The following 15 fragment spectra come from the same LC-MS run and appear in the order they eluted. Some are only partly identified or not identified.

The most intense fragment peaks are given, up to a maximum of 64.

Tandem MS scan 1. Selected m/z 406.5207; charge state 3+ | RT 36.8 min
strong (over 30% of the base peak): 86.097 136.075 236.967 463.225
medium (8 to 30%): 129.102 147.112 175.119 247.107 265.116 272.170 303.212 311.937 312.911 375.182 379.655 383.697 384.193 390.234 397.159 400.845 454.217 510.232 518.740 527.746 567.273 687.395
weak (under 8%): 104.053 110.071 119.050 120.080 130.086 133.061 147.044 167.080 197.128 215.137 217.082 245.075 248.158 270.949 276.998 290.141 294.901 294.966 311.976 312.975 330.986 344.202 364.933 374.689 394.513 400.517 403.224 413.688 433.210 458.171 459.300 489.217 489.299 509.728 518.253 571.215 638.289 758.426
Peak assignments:
ion	m/z
imm. Y	136.075
imm. L/I	86.097
y8++	463.225
y1+	175.119
y9-H2O++	518.740
y9++	527.746
precursor-NH3+++	400.845
y8-H2O++	454.217
a2+	265.116
y2+	303.212
precursor-H2O+++	400.517
y7++	413.688
Peptide matches:
- YEVGEGIEKR and a calcium ion in place of two protons (+37.947 Da), position not fixed by the fragments 90%

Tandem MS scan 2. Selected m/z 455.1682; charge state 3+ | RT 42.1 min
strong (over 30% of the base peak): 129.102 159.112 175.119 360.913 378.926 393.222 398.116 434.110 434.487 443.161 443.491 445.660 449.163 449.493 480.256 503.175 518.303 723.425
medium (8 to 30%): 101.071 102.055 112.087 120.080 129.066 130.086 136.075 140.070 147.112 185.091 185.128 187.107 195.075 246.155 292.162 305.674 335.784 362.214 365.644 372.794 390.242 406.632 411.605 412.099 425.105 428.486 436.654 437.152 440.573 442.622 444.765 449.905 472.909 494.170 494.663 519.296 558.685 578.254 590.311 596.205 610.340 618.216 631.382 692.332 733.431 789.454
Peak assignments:
ion	m/z
y4+	480.256
precursor-NH3+++	449.493
y1+	175.119
y7++	445.660
precursor-H2O+++	449.163
y8++	503.175
y3+	393.222
imm. E	102.055
y2+	246.155
a1+	101.071
y10++	618.216
y7-NH3++	437.152
y9-H2O++	558.685
y7-H2O++	436.654
imm. F	120.080
y8-NH3++	494.663
y8-H2O++	494.170
y8+++	335.784
y6++	365.644
imm. R-NH3	112.087
Peptide matches:
- QTEDC[Carbamidomethyl]PDSFAR plus a calcium ion in place of two protons (+37.947 Da), site not determined 90%

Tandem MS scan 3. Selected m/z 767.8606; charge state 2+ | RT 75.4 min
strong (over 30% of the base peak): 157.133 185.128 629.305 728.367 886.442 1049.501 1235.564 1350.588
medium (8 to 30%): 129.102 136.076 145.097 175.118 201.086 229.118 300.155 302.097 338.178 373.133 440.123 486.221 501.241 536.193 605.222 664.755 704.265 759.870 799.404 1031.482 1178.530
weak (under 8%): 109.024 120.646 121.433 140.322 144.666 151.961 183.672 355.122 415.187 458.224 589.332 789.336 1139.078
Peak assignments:
ion	m/z
a2+	157.133
y7+	886.442
y8+	1049.501
y11+	1350.588
y10+	1235.564
y4+	629.305
y5+	728.367
b2+	185.128
y6+	799.404
int N[Deamidated]GE	302.097
y3+	501.241
y9+	1178.530
y1+	175.118
imm. Y	136.076
b3+	300.155
y8-H2O+	1031.482
y2+	338.178
b5+	486.221
int IN[Deamidated]	229.118
a5+	458.224
b8-H2O+	789.336
Peptide matches:
- AIN[Deamidated]GEYSAVQYYR 99%
PTMs: deamidation on N3 | Backbone bonds with an ion: 11 of 12 | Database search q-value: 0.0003

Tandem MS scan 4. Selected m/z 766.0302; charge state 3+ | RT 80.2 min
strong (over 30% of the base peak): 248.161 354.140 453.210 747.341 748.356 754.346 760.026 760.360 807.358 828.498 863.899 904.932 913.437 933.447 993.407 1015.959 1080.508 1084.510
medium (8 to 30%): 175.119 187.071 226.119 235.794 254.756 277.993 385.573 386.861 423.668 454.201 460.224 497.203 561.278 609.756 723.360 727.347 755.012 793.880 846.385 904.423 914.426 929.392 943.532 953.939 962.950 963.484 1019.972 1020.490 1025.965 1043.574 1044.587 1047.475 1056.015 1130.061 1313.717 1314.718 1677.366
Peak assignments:
ion	m/z
y15++	913.437
precursor-NH3+++	760.360
y14++	863.899
b5-H2O+	453.210
y2+	248.161
y15-NH3++	904.932
b4-H2O+	354.140
precursor-H2O+++	760.026
b18-H2O++	1015.959
y13++	807.358
b14-H2O++	793.880
y15-H2O++	904.423
b2+	187.071
Peptide matches:
- EGANVVIVYLNEHKDAEETK plus a calcium ion in place of two protons (+37.947 Da), site not determined 40%

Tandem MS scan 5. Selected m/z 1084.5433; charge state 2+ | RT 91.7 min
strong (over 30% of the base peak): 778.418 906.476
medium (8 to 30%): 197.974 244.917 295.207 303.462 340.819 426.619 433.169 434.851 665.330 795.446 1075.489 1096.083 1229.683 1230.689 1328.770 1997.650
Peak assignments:
ion	m/z
b8+	906.476
b7+	778.418
b12+	1328.770
b11+ iso1	1230.689
b6+	665.330
b11+	1229.683
y4+	433.169
Peptide matches:
- ALSHQQLQPILVENYQGND picked at isotope +1 90%
PTMs: none | Backbone bonds with an ion: 6 of 18 | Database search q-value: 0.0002

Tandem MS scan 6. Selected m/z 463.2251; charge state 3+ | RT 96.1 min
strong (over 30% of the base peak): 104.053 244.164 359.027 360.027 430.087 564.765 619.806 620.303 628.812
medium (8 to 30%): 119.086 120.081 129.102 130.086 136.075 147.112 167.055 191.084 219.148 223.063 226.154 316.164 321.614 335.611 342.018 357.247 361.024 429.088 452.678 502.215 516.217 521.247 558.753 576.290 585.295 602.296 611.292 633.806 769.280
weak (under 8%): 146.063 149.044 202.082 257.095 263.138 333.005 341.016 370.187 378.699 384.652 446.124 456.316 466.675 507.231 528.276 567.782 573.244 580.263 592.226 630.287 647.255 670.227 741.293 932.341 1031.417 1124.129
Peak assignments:
ion	m/z
y11++	628.812
imm. M	104.053
y11-NH3++	620.303
y11-H2O++	619.806
y2+	244.164
y1-H2O+	129.102
imm. Y	136.075
y10++	585.295
y1-NH3+	130.086
y1+	147.112
y2-H2O+	226.154
b7+	769.280
a2+	191.084
y10-H2O++	576.290
y3+	357.247
y9++	528.276
b8+	932.341
b6+	670.227
a7+	741.293
y4+	456.316
b9+	1031.417
Peptide matches:
- MSNGLEVYVLPK + a calcium ion in place of two protons (+37.947 Da) (site open) 90%

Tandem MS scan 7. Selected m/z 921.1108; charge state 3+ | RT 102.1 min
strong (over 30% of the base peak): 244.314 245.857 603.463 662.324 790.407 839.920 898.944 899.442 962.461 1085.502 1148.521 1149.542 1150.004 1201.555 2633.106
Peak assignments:
ion	m/z
y15++ iso1	899.442
y9+	1148.521
y15++	898.944
y19++	1149.542
y5+	662.324
y8+	962.461
y6+	790.407
Peptide matches:
- LTFTEDEQPMVAHIWGDKPENFR picked at isotope +1 55%

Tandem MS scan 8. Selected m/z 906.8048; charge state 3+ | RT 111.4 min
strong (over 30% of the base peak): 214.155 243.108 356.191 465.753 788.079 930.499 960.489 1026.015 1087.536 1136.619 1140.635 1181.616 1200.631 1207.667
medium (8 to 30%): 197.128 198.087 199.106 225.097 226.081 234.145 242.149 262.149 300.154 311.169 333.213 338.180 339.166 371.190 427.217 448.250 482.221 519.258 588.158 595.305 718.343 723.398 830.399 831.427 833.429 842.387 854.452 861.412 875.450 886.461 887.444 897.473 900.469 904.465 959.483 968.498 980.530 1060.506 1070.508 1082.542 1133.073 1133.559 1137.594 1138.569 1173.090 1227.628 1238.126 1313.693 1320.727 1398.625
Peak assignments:
ion	m/z
y23++	1181.616
b2+	243.108
b3+	356.191
y11+	1136.619
y20++	1026.015
y12+	1207.667
b3-H2O+	338.180
b2-NH3+	226.081
precursor-H2O+++	900.469
int LAG	242.149
y19-H2O++	959.483
y2+	234.145
y7+	723.398
b2-H2O+	225.097
int PTID	427.217
y9+	980.530
y3+	333.213
b10+	1082.542
y23-NH3++	1173.090
y13+	1320.727
y22++	1133.073
b3-NH3+	339.166
y18++	904.465
y19++	968.498
int PT	199.106
Peptide matches:
- QNLPTIDQTADEALAGVEKGAYVVSK picked at isotope +1 99%
PTMs: none | Backbone bonds with an ion: 14 of 25 | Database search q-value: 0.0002

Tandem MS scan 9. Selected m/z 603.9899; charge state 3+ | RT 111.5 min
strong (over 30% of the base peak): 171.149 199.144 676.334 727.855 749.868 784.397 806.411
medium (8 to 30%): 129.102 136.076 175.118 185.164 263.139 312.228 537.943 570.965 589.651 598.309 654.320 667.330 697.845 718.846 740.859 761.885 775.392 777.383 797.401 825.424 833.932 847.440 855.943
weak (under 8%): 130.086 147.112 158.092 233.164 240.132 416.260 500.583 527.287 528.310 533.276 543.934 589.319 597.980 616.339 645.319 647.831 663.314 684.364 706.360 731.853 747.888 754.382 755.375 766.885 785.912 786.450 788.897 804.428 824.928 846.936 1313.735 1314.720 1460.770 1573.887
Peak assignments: no ion series assigned
Peptide matches: not identified

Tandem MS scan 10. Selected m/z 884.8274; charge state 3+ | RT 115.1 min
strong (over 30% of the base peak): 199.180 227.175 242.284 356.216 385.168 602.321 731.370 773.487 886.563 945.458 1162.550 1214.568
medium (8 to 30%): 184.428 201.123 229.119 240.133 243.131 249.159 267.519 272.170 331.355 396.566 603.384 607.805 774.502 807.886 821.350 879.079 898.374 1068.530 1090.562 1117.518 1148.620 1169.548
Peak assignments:
ion	m/z
a2+	199.180
b2+	227.175
y7+	773.487
y8+	886.563
b3+	356.216
y20++	1148.620
y5+	603.384
y19-NH3++	1090.562
Peptide matches:
- LLEVQENELDQLNNLIGITNIKK picked at isotope +1 60%

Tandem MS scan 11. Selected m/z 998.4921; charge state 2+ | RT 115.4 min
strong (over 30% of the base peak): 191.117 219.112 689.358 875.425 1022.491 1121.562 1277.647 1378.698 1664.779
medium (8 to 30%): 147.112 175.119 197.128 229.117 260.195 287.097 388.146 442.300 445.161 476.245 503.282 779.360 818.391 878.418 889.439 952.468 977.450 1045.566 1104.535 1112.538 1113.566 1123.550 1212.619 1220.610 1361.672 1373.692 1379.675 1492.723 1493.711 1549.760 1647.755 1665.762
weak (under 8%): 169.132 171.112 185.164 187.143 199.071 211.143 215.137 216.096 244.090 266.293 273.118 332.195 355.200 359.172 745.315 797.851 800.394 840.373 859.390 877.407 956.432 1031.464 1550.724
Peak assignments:
ion	m/z
b11+	1121.562
y8+	1022.491
b9+	875.425
b2+	219.112
y11+	1277.647
a2+	191.117
y15+	1664.779
y12+	1378.698
y5+	689.358
y1+	147.112
y10+	1220.610
y4+	503.282
y6+	818.391
y2+	260.195
b14+	1493.711
y14+	1549.760
b11-NH3+	1104.535
int LN[Deamidated]	229.117
int N[Deamidated]GNT	388.146
y15-NH3+	1647.755
y12-NH3+	1361.672
y13+	1492.723
y16++	889.439
int N[Deamidated]GN	287.097
y6-H2O+	800.394
int GNT	273.118
int NT	216.096
int NE	244.090
b3+	332.195
Peptide matches:
- AFLN[Deamidated]GNTGVVFGEWNEIK 80%
- AFLNGN[Deamidated]TGVVFGEWNEIK 15%
Too few site-determining ions to place the modification firmly.

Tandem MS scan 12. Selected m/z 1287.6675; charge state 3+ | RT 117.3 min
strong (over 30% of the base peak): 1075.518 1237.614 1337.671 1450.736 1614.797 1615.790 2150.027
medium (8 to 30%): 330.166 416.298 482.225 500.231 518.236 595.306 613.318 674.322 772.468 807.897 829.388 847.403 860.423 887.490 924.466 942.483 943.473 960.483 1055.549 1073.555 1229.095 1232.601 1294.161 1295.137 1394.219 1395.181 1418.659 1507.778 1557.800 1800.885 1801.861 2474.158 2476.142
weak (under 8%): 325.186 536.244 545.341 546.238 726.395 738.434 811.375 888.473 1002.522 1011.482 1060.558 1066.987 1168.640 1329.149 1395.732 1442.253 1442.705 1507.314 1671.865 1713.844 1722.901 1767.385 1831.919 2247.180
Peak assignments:
ion	m/z
y22++	1237.614
y14+ iso1	1615.790
y19++	1075.518
y14+	1614.797
y26++	1450.736
y24++	1337.671
y19+	2150.027
y25++	1394.219
y14++	807.897
b9-H2O+	942.483
y6+	772.468
y23++	1294.161
y16+	1800.885
b8-H2O+	829.388
b10-H2O+	1055.549
y7+	887.490
b6-H2O+	613.318
b3+	330.166
y3+	416.298
b5-H2O+	500.231
y28++	1557.800
y22-NH3++	1229.095
b10+	1073.555
y12+	1418.659
b5+	518.236
b8+	847.403
y10+	1232.601
b9+	960.483
int PNIPHD	674.322
y30++	1671.865
int PHDSV	536.244
y26-NH3++	1442.253
y27++	1507.314
y4+	545.341
b11-H2O+	1168.640
y15+	1713.844
int IPN	325.186
y8+	1002.522
y24-NH3++	1329.149
Peptide matches:
- TVESTLDTILLSIPNIPHDSVPVGETEDDNIEIRK picked at isotope +1 99%
PTMs: none | Backbone bonds with an ion: 20 of 34 | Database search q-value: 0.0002

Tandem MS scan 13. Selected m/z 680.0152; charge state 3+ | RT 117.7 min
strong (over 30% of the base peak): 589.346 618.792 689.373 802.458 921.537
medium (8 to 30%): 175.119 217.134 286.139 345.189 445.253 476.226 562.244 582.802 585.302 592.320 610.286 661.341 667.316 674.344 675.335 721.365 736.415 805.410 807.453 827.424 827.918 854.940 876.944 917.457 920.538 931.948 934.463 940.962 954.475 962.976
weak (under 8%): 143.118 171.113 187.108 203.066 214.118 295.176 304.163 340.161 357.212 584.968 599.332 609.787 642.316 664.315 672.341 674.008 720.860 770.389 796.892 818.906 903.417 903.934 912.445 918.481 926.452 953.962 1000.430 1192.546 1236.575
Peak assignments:
ion	m/z
y6+	689.373
y7+	802.458
y18++	962.976
b3+	286.139
y5+	592.320
y6++	345.189
y1+	175.119
precursor-NH3+++	674.344
y4+	445.253
y15++	827.424
y17++	934.463
y13++ iso1	721.365
y16+++ iso1	585.302
y16++	876.944
b2+	171.113
int VN	214.118
precursor-H2O+++	674.008
y12++	664.315
y13++	720.860
y18-H2O++	953.962
y14++	770.389
y16+++	584.968
y6-NH3+	672.341
a2+	143.118
y15-NH3++	818.906
y18+++	642.316
b12+	1236.575
Peptide matches:
- LGDVNVLTISADLPFAQAR plus a calcium ion in place of two protons (+37.947 Da), site not determined 90%

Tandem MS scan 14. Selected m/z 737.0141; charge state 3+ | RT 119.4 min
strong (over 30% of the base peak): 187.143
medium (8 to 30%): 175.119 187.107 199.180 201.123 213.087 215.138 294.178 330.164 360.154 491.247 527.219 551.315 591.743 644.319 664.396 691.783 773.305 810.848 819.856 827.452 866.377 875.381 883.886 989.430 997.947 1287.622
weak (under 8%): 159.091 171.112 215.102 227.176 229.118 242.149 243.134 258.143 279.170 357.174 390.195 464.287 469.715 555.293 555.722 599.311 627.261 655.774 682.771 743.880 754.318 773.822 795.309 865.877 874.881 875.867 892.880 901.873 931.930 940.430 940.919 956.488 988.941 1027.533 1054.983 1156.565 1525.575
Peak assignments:
ion	m/z
a2+	187.143
b3+	330.164
y17++	997.947
b2+	215.138
y5+	551.315
y2+	294.178
int IS	201.123
y17-NH3++	989.430
y15-NH3++	875.381
y7+	827.452
y6+	664.396
y15++	883.886
y14++	819.856
y14-H2O++	810.848
y8+	956.488
y16++	940.430
y10+	1156.565
int LD	229.118
y17-H2O++	988.941
y16-NH3++	931.930
y15-H2O++	874.881
int DIQ	357.174
y9+	1027.533
y4+	464.287
y13-H2O++	754.318
int ISG	258.143
int IQ	242.149
int GI	171.112
Peptide matches:
- TLDIQLTDDEAEYISGIFK + a calcium ion in place of two protons (+37.947 Da) (site open) 90%

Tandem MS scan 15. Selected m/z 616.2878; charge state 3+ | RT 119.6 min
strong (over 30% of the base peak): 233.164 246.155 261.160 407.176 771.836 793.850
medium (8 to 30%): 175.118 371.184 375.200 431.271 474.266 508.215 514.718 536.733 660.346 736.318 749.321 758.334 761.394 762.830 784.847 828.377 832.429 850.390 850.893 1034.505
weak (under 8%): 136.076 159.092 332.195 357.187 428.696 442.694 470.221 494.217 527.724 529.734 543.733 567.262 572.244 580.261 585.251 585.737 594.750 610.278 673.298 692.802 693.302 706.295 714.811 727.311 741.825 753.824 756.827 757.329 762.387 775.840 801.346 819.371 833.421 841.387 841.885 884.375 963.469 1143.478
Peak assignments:
ion	m/z
a2+	233.164
y15++	793.850
b2+	261.160
y2+	246.155
y15-H2O++	784.847
y5+	660.346
y4+	474.266
y14++	758.334
y6+	761.394
y7+	832.429
y1+	175.118
y16++ iso1	850.893
y14-H2O++	749.321
y16++	850.390
y3+	375.200
y9+	1034.505
y16-NH3++	841.885
y13++	714.811
imm. W	159.092
y10-NH3++	585.737
y16+++	567.262
y3-H2O+	357.187
y16-H2O++	841.387
y8+	963.469
precursor-H2O+++	610.278
y13-NH3++	706.295
b9+	884.375
b3+	332.195
Peptide matches:
- FLASGIADAMATWVEAR and a calcium ion in place of two protons (+37.947 Da), position not fixed by the fragments 90%

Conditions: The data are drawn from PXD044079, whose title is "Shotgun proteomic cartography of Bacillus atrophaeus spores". Species of origin: Bacillus atrophaeus ATCC 9372. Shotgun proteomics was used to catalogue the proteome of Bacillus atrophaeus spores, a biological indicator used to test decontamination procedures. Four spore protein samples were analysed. Digestion of the proteins employed trypsin. Recorded on Q Exactive HF.